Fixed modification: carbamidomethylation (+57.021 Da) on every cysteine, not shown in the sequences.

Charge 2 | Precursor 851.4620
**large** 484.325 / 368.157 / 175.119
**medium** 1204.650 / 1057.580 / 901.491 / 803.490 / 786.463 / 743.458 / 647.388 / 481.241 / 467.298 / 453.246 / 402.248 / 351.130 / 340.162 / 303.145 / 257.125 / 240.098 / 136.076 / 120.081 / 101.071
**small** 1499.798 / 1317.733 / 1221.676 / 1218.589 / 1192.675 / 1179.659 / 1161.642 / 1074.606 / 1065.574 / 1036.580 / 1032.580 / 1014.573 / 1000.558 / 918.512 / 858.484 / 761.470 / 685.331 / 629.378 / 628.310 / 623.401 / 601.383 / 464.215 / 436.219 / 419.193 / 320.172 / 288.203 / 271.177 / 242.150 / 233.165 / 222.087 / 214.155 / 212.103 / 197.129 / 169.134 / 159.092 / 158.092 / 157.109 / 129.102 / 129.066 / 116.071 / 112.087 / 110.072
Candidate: (pyro)-QQQLFGVDYRPVLR
Estimated probability: 99%
Formula: C78H120N22O21
Explained intensity: 82%
Backbone bonds with an ion: 10 of 13
From protein: E3 ubiquitin-protein ligase HECTD3 (HECTD3, Q5T447)
Residues: 164-177
Species: Homo sapiens
Precursor neutral mass: 1700.909 Da
Order not fixed by the main ion series: Q1-Q2, Y9-R10, P11-V12
Marked peaks:
  101.071 immonium Q
  112.087 immonium R-NH3
  120.081 immonium F
  136.076 immonium Y
  157.109 y1-H2O+
  158.092 y1-NH3+
  169.134 internal-PV-CO
  175.119 y1+
  197.129 internal-PV
  212.103 a2+
  214.155 internal-QL-CO
  222.087 b2-H2O+
  240.098 b2+
  242.150 internal-QL
  257.125 internal-QQ
  271.177 y2-NH3+
  288.203 y2+
  320.172 internal-YR
  340.162 a3+
  351.130 b3-NH3+
  368.157 b3+
  419.193 internal-FGVD
  453.246 a4+
  464.215 b4-NH3+
  467.298 y4-NH3+
  481.241 b4+
  484.325 y4+
  623.401 y5-NH3+
  628.310 b5+
  685.331 b6+
  786.463 y6-NH3+
  803.490 y6+
  901.491 y7-NH3+
  918.512 y7+
  1000.558 y8-NH3+
  1057.580 y9-NH3+
  1074.606 y9+
  1204.650 y10-NH3+
  1218.589 b10+
  1221.676 y10+
  1317.733 y11-NH3+

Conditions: Material from Homo sapiens was analysed. Conditions of this sample: clinical group: histologically normal; time: adult; material: CD4+ T cells; extract: basic reversed-phase peptide fractionation; method: basic reversed-phase fractionation, LTQ Orbitrap Velos; fraction: 13. Digestion protease: trypsin. Method used for fragmentation: HCD.